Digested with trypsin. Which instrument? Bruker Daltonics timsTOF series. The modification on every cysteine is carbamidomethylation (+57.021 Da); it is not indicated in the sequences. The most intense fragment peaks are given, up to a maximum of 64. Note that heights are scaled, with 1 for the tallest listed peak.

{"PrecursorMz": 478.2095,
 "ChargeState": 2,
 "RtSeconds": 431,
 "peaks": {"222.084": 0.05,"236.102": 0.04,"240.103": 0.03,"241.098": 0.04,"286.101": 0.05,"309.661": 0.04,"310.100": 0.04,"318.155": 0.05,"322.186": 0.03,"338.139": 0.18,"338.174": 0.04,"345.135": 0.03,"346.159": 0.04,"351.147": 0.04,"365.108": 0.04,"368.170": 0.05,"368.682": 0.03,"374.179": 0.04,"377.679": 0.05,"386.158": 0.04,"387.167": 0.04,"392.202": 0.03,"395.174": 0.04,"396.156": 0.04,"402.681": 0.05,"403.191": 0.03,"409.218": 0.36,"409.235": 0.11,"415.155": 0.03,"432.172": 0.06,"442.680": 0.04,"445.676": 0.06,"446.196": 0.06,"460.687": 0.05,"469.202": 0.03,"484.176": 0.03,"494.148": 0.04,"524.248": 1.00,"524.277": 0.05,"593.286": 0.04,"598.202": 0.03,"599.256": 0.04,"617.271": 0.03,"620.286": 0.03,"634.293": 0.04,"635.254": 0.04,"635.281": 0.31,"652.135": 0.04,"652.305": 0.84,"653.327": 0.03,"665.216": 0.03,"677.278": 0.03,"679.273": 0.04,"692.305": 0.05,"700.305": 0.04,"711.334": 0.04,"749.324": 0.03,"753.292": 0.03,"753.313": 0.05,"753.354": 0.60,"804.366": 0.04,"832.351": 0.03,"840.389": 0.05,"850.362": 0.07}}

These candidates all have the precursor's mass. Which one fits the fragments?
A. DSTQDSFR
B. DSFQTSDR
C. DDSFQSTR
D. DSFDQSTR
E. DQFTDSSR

The peptide is DSTQDSFR (A).

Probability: 99%
Annotation:
* 322.186 = y2+
* 409.218 = y3+
* 524.248 = y4+
* 652.305 = y5+
* 753.354 = y6+
* 840.389 = y7+
* 432.172 = b4+
* 634.293 = y5-H2O+
* 635.281 = y5-NH3+
* 368.170 = y6-H2O++
* 286.101 = b3-H2O+
* 469.202 = precursor-H2O++